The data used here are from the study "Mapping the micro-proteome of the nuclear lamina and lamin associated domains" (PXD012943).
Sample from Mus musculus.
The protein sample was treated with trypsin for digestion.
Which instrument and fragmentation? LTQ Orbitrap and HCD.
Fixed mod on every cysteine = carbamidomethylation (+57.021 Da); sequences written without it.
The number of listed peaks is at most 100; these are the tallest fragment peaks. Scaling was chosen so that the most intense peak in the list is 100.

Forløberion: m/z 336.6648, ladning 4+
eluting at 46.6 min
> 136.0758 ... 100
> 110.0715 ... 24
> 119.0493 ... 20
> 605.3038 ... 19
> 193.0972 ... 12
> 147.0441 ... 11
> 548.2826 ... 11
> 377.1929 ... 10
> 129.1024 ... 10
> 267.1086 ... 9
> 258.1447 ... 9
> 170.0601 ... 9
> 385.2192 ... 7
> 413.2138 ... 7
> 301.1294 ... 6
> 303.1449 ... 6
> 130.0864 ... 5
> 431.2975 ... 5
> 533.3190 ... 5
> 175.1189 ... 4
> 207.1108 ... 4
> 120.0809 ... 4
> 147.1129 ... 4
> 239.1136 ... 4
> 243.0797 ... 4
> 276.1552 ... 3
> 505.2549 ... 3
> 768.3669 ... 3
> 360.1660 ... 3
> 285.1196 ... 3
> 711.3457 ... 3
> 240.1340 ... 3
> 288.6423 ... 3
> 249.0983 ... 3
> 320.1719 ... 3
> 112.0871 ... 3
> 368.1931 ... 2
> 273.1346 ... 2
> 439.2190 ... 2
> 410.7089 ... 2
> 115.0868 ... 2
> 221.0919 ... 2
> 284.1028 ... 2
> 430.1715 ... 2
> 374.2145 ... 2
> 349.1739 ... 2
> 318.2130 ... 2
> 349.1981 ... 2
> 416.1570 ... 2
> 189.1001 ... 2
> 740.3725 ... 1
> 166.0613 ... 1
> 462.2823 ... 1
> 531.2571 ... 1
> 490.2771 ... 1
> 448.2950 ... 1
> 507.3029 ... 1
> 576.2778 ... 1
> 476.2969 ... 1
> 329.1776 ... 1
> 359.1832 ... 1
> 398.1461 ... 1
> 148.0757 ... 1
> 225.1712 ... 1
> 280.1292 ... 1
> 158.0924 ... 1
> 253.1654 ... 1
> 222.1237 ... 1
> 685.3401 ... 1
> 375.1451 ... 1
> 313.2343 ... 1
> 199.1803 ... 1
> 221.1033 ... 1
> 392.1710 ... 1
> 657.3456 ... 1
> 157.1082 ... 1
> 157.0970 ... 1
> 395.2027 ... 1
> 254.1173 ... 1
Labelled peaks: 147.1129 [y(1)+] | 276.1552 [y(2)+] | 413.2138 [y(3)+] | 207.1108 [y(3)++] | 576.2778 [y(4)+] | 288.6423 [y(4)++] | 221.0919 [b(2)+] | 768.3669 [b(6)+] | 129.1024 [y(1)-H2O+] | 130.0864 [y(1)-NH3+] | 258.1447 [y(2)-H2O+] | 395.2027 [y(3)-H2O+] | 280.1292 [y(4)-NH3++] | 193.0972 [a(2)+] | 740.3725 [a(6)+] | 239.1136 [int(HE-CO)] | 249.0983 [int(HE-H2O)] | 267.1086 [int(HE)] | 273.1346 [int(YH-CO)] | 301.1294 [int(YH)] | 320.1719 [int(YR)] | 377.1929 [int(GYR)] | 385.2192 [int(RLD)] | 416.1570 [int(DYH)] | 430.1715 [int(YHE)] | 490.2771 [int(GYRL)] | 548.2826 [int(YRLD)] | 110.0715 [imm. H] | 112.0871 [imm. R-NH3] | 136.0758 [imm. Y]
Putative IDs:
  YGYRLDYHEK: 0.99
Modified residues: none; Molecular formula: C62H86N16O18; Precursor error: -0.4 ppm; Matched intensity: 63%; Bond coverage: 5 of 9; Taxon: Mus musculus; Neutral mass: 1342.630 Da; Order not fixed by the main ion series: Y1-G2, Y3-D6